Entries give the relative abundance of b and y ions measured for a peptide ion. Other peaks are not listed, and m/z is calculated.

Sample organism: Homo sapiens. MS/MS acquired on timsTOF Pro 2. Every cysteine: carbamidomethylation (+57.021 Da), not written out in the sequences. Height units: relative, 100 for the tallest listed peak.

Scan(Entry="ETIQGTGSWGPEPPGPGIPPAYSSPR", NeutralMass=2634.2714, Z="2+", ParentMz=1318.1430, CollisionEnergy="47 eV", peak_list=[
    (272.172,80,"y2"),
    (359.204,54,"y3"),
    (446.236,63,"y4"),
    (472.240,33,"b4"),
    (529.262,14,"b5"),
    (609.299,16,"y5"),
    (630.309,64,"b6"),
    (687.331,69,"b7"),
    (774.363,30,"b8"),
    (777.389,67,"y7"),
    (874.442,100,"y8"),
    (960.442,16,"b9"),
    (1017.464,49,"b10"),
    (1243.559,53,"b12"),
    (1392.727,17,"y14")
])

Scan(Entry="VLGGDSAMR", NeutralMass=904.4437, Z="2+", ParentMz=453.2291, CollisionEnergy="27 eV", peak_list=[
    (327.203,7,"b4"),
    (442.230,55,"b5"),
    (464.229,7,"y4"),
    (579.255,23,"y5"),
    (636.277,49,"y6"),
    (693.298,100,"y7"),
    (731.339,18,"b8"),
    (806.383,44,"y8")
])

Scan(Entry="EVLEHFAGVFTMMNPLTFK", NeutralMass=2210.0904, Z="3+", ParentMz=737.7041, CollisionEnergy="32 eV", peak_list=[
    (342.202,11,"b3"),
    (395.229,32,"y3"),
    (491.248,76,"y8++"),
    (491.753,22,"b9++"),
    (508.313,33,"y4"),
    (541.772,49,"y9++"),
    (565.287,10,"b10++"),
    (605.366,85,"y5"),
    (608.304,10,"b5"),
    (615.811,100,"b11++"),
    (681.332,37,"b12++"),
    (719.409,56,"y6"),
    (755.372,47,"b6"),
    (826.409,12,"b7"),
    (850.449,25,"y7"),
    (883.431,45,"b8"),
    (981.490,10,"y8"),
    (982.499,47,"b9"),
    (1082.537,47,"y9"),
    (1129.568,35,"b10"),
    (1492.696,25,"b13")
])